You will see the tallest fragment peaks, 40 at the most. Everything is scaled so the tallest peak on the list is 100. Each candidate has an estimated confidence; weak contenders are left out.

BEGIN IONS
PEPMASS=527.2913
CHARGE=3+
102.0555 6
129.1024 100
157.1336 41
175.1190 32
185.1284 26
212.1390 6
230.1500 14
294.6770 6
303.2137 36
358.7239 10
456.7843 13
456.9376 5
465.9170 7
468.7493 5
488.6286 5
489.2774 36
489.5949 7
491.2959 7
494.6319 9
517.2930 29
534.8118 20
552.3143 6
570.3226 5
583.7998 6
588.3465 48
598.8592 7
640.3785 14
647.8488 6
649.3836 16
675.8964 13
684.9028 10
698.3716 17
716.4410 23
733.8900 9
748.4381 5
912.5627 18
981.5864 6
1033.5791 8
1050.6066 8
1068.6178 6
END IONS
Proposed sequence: LATKSS(ph)PVKVGEKR
Chance of being right: 98%
Alternative assignments: none close
Chemical formula: C65H119N20O23P
Calculated mass: 1578.8495 Da
From protein: DNA ligase 3 (LIG3, P49916)
Stretches of unproven order: S5-S6, P7-V8, G11-E12
Peaks accounted for: y1 at 175.12, y2 at 303.21, y4 at 489.28, y5 at 588.35, y5^2 at 294.68, y6 at 716.44, y6^2 at 358.72, y8 at 912.56, y8^2 at 456.78, y10^2 at 583.80, y11^2 at 647.85, y12^2 at 698.37, y12^3 at 465.92, y13^2 at 733.89, y13^3 at 489.59, b2 at 185.13, y9-H3PO4 at 981.59, y9-H3PO4^2 at 491.30, y10-H3PO4 at 1068.62, y10-H3PO4^2 at 534.81, y11-H3PO4^2 at 598.86, y12-H3PO4^2 at 649.38, y13-H3PO4^2 at 684.90, b6-H3PO4 at 570.32, a2 at 157.13, prec-H3PO4^3 at 494.63, int. TK-H2O at 212.14, int. TK at 230.15, Imm-E at 102.06

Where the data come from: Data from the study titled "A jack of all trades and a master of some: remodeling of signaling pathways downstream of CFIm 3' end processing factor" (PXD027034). The material is from Homo sapiens. Sample details: material: cultured cells (cell line). The measurements were made on Q Exactive HF.